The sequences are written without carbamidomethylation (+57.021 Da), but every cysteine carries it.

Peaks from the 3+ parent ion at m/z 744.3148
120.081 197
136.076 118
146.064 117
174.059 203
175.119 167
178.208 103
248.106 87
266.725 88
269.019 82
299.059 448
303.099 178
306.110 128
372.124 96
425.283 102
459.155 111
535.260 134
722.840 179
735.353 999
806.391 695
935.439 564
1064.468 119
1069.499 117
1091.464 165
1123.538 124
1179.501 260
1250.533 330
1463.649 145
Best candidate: [Acetyl]-MESSYQGGVADEEAGNNFQR, probability 0.99
Calculated monoisotopic mass: 2229.9233 Da | Mass error: -0.3 ppm | Backbone bonds with an ion: 10 of 19 | From protein: Syntaxin-7 (LOC113505867, A0A7E5WVJ2) | Residues: 1-20 | Observed mass: 2229.923 Da
Annotation:
120.081 197 Imm-F
136.076 118 Imm-Y
146.064 117 a1
174.059 203 b1
175.119 167 y1
178.208 103 ?
248.106 87 ?
266.725 88 ?
269.019 82 ?
299.059 448 ?
303.099 178 b2
306.110 128 ?
372.124 96 b3-18
425.283 102 ?
459.155 111 b4-18
535.260 134 ?
722.840 179 ?
735.353 999 y6
806.391 695 y7
935.439 564 y8
1064.468 119 y9
1069.499 117 ?
1091.464 165 ?
1123.538 124 ?
1179.501 260 y10
1250.533 330 y11
1463.649 145 y14

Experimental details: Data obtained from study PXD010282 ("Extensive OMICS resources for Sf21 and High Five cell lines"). Species listed for the study: Spodoptera frugiperda and Trichoplusia ni. The sample: strain: High Five; material: cells; extract: tryptic peptides, high pH reversed-phase prefractionated; method: MaxQuant Andromeda peak list, HCD FTMS. Peptides were generated by digestion with trypsin. The software merged each recognised isotope cluster into one peak at charge 1.